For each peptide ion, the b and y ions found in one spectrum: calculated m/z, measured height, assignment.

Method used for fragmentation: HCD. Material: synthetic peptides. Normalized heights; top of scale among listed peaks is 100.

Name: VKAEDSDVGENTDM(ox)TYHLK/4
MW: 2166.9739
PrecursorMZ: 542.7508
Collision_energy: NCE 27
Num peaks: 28
147.113 8 y1
228.171 5 b2
260.197 6 y2
315.658 2 b6 2+
373.172 13 b7 2+
397.256 9 y3
404.705 2 y6 2+
422.706 1 b8 2+
428.250 3 b4
462.218 3 y7 2+
475.222 6 y12 3+
512.742 8 y8 2+
560.319 6 y4
569.763 26 y9 2+
623.283 2 b12 2+
630.309 4 b6
634.285 9 y10 2+
661.367 5 y5
662.796 100 y11 2+
712.330 19 y12 2+
745.336 82 b7
769.843 4 y13 2+
808.402 8 y6
844.405 6 b8
901.426 3 b9
923.429 11 y7
1024.477 6 y8
1138.520 4 y9

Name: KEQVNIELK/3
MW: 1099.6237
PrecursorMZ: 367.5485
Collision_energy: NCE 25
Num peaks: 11
147.113 54 y1
193.605 5 b3 2+
251.665 8 y4 2+
258.145 16 b2
260.197 81 y2
386.203 100 b3
389.239 43 y3
485.272 46 b4
502.324 56 y4
616.366 46 y5
712.399 3 b6

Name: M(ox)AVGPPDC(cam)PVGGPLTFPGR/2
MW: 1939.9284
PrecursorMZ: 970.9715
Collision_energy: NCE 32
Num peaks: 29
175.119 4 y1
219.080 16 b2
232.140 2 y2
318.148 21 b3
329.193 32 y3
375.170 5 b4
472.222 1 b5
476.262 17 y4
549.309 2 y11 2+
577.309 7 y5
629.324 2 y12 2+
684.302 1 b7
690.393 2 y6
735.364 5 y14 2+
783.890 100 y15 2+
787.446 10 y7
812.401 17 y16 2+
844.333 2 b8
844.468 9 y8
901.489 29 y9
1000.557 4 y10
1040.454 2 b10
1097.610 42 y11
1257.641 19 y12
1372.668 6 y13
1469.721 27 y14
1566.773 13 y15
1623.795 26 y16
1722.863 3 y17

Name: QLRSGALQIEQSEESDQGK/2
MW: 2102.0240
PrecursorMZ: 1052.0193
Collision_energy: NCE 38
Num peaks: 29
147.113 30 y1
204.134 100 y2
242.150 15 b2
332.193 78 y3
398.251 22 b3
447.220 42 y4
484.288 9 b9 2+
485.283 10 b4
534.252 72 y5
542.305 4 b5
548.809 9 b10 2+
612.838 3 b11 2+
613.342 31 b6
663.294 36 y6
726.426 43 b7
792.337 16 y7
854.484 93 b8
879.369 31 y8
931.448 3 y17 2+
967.568 52 b9
1007.428 7 y9
1096.611 94 b10
1136.470 16 y10
1224.670 31 b11
1249.554 9 y11
1311.702 9 b12
1440.744 21 b13
1569.787 16 b14
1771.846 22 b16